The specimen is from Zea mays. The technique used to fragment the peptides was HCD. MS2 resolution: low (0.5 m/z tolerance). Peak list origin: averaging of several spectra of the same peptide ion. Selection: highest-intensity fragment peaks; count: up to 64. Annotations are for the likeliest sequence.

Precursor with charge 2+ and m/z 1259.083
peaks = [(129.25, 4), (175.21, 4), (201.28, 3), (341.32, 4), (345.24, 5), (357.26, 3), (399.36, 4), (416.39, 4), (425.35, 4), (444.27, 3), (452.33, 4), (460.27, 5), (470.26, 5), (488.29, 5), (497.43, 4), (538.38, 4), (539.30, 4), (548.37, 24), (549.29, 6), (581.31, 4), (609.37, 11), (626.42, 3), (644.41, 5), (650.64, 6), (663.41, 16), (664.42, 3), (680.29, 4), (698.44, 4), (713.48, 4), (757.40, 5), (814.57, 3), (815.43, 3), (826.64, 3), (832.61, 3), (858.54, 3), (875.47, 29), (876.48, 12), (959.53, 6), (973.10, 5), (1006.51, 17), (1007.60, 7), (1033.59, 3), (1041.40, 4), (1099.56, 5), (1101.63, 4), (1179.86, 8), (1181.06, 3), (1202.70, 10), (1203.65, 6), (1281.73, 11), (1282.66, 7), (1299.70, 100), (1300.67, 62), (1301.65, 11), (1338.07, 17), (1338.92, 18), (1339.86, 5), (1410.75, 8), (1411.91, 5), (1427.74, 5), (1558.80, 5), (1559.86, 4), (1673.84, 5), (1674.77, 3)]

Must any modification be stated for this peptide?
No, none.

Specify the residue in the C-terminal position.
R (arginine).

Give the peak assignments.
129.25 -> a2, 175.21 -> y1, 416.39 -> a5, 444.27 -> b5, 497.43 -> b6-H2O, 548.37 -> y5, 549.29 -> y5 iso1, 626.42 -> b7-H2O, 644.41 -> b7, 650.64 -> y12^2+, 663.41 -> y6, 664.42 -> y6 iso1, 713.48 -> b8-H2O, 826.64 -> b9-H2O, 858.54 -> y8-NH3, 875.47 -> y8, 876.48 -> y8 iso1, 959.53 -> b10, 1006.51 -> y9, 1007.60 -> y9 iso1, 1202.70 -> y11, 1203.65 -> y11 iso1, 1281.73 -> y12-H2O, 1299.70 -> y12, 1300.67 -> y12 iso1, 1410.75 -> y13-NH3, 1411.91 -> y13-NH3 iso1, 1427.74 -> y13, 1558.80 -> y14, 1559.86 -> y14 iso1, 1673.84 -> y15, 1674.77 -> y15 iso1

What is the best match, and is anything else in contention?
{"GVSSLAESLDMQPPVMPDDGNTTR": 0.99}

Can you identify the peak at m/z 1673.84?
At m/z 1673.84 the ion is y15, which denotes the last 15 residues (DMQPPVMPDDGNTTR), charge 1+.

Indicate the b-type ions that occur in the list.
b5, b7 and b10.

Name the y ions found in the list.
y1, y5, y6, y8, y9, y11, y12, y13, y14 and y15.